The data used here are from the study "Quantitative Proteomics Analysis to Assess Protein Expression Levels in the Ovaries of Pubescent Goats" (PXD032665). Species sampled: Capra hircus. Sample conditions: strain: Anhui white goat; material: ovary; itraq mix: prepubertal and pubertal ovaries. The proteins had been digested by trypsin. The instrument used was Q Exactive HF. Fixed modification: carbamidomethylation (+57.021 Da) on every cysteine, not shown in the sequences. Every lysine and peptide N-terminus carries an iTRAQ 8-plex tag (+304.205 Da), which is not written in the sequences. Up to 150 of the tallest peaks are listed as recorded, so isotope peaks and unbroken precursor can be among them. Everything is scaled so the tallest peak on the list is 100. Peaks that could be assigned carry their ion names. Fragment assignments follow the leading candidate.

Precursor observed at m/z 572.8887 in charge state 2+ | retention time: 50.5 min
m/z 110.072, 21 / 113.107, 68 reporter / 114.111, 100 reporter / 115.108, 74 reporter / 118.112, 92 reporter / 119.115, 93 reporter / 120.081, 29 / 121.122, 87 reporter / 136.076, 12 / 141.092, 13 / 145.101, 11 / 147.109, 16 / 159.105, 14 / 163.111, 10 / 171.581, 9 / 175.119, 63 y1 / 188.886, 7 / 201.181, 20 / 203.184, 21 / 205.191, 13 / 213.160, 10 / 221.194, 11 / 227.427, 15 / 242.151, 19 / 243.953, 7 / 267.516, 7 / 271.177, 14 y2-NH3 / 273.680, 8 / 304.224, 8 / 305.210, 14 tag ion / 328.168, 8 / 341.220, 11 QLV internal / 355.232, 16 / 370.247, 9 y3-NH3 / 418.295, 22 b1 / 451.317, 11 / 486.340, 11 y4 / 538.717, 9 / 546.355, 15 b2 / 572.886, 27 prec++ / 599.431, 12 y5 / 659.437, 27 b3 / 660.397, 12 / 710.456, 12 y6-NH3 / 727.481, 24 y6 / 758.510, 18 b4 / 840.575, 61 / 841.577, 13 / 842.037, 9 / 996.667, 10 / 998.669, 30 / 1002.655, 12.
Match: LQLVVLR
Chance of being right: 95%
Theoretical neutral mass: 1143.7646 Da | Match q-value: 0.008